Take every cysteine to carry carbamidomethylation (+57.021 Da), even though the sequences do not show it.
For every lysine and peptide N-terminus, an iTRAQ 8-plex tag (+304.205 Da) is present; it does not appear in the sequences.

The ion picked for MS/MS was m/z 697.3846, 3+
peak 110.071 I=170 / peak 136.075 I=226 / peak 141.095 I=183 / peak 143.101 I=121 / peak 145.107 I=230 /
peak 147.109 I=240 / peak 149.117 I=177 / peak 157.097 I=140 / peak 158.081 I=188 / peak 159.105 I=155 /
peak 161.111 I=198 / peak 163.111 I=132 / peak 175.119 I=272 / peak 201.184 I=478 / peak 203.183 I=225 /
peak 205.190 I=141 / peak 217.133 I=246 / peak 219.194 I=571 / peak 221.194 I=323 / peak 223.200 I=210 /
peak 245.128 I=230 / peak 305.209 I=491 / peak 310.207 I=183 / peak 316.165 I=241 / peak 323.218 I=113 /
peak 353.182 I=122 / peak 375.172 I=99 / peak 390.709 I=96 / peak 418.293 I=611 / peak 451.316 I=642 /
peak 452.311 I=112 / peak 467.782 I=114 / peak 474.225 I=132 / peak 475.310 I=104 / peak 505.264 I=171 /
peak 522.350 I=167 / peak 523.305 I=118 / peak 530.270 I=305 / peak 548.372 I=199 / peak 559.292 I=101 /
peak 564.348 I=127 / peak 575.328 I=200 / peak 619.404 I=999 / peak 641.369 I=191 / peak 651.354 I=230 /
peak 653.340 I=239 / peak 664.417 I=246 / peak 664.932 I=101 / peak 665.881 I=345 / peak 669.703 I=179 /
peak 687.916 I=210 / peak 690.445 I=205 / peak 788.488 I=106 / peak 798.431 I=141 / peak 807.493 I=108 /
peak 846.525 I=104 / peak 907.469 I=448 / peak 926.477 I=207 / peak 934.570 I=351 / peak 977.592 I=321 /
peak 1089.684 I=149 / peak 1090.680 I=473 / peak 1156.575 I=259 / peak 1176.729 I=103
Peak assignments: y1 (451.316) | y2 (522.350) | y3 (619.404) | y3^2 (310.207) | y4 (690.445) | y6 (934.570) | y6^2 (467.782) | b4 (651.354) | b5 (798.431) | b6 (926.477) | b8 (1156.575) | y7-18^2 (523.305) | internal PFA (316.165) | whole tag (305.209)
Interpretation: GTTSFQTEPFAPAK - confident
Formula: C81[13C]14H148N22[15N]2O28; Precursor mass error: +0.7 ppm; Bond coverage: 8 of 13; From protein: Uncharacterized protein (PHATRDRAFT_54686, B7G2A6); Location: 171-184; Organism: Phaeodactylum tricornutum; Neutral mass: 2089.132 Da; Residues whose order the peaks leave open: G1-S4, T7-E8, P9-F10

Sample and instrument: The sample originates from Phaeodactylum tricornutum. The sample: material: cells. Proteins were cut into peptides with trypsin. Data were collected on LTQ Orbitrap Velos.